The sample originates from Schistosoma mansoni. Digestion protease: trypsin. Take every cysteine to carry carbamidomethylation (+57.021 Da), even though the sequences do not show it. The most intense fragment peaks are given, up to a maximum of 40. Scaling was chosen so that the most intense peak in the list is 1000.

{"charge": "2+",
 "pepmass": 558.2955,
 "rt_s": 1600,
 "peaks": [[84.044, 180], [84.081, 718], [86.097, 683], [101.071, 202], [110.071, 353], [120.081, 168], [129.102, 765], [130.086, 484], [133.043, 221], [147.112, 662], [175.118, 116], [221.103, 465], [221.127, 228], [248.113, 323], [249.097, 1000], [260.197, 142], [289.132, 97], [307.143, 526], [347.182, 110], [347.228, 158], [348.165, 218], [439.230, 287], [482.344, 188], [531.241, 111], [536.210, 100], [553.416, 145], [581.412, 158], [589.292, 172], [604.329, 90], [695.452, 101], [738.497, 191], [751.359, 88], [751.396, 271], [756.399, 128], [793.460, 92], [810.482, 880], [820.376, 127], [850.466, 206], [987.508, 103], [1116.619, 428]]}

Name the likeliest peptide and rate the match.
  QHVFEQSLK: 0.99

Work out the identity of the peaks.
{"147.11": "y1", "260.20": "y2", "347.23": "y3", "604.33": "y5", "751.40": "y6", "850.47": "y7", "129.10": "y1-18", "130.09": "y1-17", "248.11": "b2-18", "249.10": "b2-17", "347.18": "b3-18", "348.17": "b3-17", "101.07": "a1", "84.04": "immonium E-18", "84.08": "immonium K-17", "86.10": "immonium L/I", "110.07": "immonium H", "120.08": "immonium F"}

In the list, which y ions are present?
y1, y2, y3, y5, y6 and y7.

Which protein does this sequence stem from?
Sh3 domain grb2-like protein B1 (Endophilin B1) (G4V6X1), residues 184 to 192; number of other genes with the same peptide: 1.